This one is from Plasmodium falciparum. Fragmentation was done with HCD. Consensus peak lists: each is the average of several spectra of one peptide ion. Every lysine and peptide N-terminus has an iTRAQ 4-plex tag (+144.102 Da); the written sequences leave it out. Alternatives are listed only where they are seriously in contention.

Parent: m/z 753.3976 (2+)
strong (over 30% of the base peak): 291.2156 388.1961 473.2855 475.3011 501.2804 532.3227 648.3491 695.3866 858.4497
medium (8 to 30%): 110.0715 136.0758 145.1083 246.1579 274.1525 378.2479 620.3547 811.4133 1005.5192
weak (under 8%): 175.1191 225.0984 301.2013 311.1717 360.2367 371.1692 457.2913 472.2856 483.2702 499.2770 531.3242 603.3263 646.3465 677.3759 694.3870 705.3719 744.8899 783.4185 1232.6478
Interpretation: ENLFYYGPSK 0.99
Modifications: only the fixed ones
Calculated mass: 1504.7806 Da
Intensity explained: 94%
Cleavages seen: 9 of 9
Order taken from the database: none
Fragment matches:
y1: 291.2156
y2: 378.2479
y3: 475.3011
y4: 532.3227
y5: 695.3866
y6: 858.4497
y7: 1005.5192
y9: 1232.6478
b1: 274.1525
b2: 388.1961
b3: 501.2804
b4: 648.3491
b5: 811.4133
y2-H2O: 360.2367
y3-H2O: 457.2913
y5-H2O: 677.3759
b2-NH3: 371.1692
b3-H2O: 483.2702
a1: 246.1579
a3: 473.2855
a4: 620.3547
a5: 783.4185
p-NH3++: 744.8899
imm(Y): 136.0758
tag ion: 145.1083